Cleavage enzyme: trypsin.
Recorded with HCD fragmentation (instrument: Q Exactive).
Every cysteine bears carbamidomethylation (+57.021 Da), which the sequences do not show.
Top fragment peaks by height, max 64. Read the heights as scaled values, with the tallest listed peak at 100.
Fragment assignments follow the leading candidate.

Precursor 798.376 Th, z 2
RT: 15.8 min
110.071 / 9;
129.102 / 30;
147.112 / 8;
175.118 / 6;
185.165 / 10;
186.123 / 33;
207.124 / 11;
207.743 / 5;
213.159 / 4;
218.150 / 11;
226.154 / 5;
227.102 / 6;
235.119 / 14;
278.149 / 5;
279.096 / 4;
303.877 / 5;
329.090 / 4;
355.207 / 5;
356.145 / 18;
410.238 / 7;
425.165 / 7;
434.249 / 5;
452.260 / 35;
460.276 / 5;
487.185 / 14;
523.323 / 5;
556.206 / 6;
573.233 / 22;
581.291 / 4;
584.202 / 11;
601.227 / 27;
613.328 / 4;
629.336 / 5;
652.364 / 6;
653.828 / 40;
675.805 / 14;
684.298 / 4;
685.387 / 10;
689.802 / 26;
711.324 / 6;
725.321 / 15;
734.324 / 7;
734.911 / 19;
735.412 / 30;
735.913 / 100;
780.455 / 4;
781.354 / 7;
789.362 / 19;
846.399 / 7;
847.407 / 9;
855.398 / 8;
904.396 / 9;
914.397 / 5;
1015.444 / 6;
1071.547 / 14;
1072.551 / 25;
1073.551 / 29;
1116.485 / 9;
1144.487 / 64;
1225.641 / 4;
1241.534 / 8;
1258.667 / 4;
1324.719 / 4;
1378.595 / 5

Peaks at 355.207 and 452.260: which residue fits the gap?
The gap comes to 97.053. The residue that fits is proline (P), residue mass 97.053.

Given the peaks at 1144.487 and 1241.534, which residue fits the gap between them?
Peak-to-peak difference 97.047; matches proline (P), residue mass 97.053.

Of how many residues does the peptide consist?
The peptide is 14 residues long.

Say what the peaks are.
147.11 [y1 +K]; 218.15 [y2 +A]; 355.21 [y3 +H]; 452.26 [y4 +P]; 653.83 [y11^2+]; 914.40 [b8]; 1015.44 [b9 +T]; 1144.49 [b10 +E]; 1241.53 [b11 +P]; 1378.60 [b12 +H]; 689.80 [b12^2+]; 725.32 [b13^2+ +A]; 129.10 [y1-18]; 434.25 [y4-18]; 1116.49 [a10]; 789.36 [prec-18^2+]; 110.07 [immonium H]

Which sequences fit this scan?
SSN[Deamidated]YRAYATEPHAK
Chance of being right: 98%
Competing matches: none close